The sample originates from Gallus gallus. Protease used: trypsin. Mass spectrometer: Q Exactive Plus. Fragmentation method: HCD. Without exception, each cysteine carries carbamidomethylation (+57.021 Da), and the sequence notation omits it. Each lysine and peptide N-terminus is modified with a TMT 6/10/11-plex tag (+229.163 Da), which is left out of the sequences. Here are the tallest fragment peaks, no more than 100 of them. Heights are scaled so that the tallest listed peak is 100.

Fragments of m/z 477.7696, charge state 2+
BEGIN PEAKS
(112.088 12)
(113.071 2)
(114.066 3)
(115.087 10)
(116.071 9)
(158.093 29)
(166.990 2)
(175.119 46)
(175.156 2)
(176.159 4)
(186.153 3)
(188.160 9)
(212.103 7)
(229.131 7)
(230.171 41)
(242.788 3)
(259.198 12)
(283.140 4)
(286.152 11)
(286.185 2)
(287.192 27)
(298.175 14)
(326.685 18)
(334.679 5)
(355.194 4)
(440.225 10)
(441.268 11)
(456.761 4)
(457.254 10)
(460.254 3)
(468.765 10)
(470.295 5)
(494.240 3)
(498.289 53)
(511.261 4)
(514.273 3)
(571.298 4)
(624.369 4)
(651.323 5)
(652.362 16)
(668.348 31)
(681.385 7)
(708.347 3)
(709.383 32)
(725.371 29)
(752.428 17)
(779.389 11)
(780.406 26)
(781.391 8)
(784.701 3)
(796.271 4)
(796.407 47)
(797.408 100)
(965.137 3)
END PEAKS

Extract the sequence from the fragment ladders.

The 2+ precursor ion, m/z 477.7696, has neutral mass 953.525 Da.

y series, read from the C-terminus, starting from water plus a proton (19.018):
y1 175.119: +156.101 = R
y(n) 457.254: +282.135 = an unread stretch
y(n) 514.273: +57.019 = G
y(n) 571.298: +57.025 = G
y(n) 668.348: +97.050 = P
From the final y ion to the whole peptide (MH+): 286.18 = G with the terminal +229.16

From a start of one proton (1.007), the b ions read from the N-terminal end:
b1 287.192: +286.185 = G with the terminal +229.16
b3 441.268: +154.076 = possibly G + P (order not shown)
b4 498.289: +57.021 = G
b6 652.362: +154.073 = possibly G + P (order not shown)
b7 709.383: +57.021 = G
End of the b ladder to MH+ - H2O: 227.14 = possibly A + R, or L/I + N, or Q + V (order not shown)

Between the cleavages of b 709.383 and y 175.119, by the precursor mass: 71.04 = A

These singly charged ions give only part of the sequence: GPGG{154.073}GAR.

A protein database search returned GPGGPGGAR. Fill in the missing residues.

PG accounts for the 154.073 gap (calc. 154.074).
Peptide mass: 953.525 Da (calculated).

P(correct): 0.99
Peaks accounted for:
- Imm-R-NH3, 112.088
- y(1)-NH3+, 158.093
- y(1)+, 175.119
- int. PGG, 212.103
- y(5)++, 229.131
- tag ion, 230.171
- a(1)+, 259.198
- int. PGGA, 283.140
- y(7)++, 286.152
- b(1)+, 287.192
- y(8)++, 334.679
- y(5)-NH3+, 440.225
- b(3)+, 441.268
- y(5)+, 457.254
- precursor-H2O++, 468.765
- a(4)+, 470.295
- b(4)+, 498.289
- y(6)+, 514.273
- y(7)+, 571.298
- a(6)+, 624.369
- y(8)-NH3+, 651.323
- b(6)+, 652.362
- y(8)+, 668.348
- a(7)+, 681.385
- b(7)+, 709.383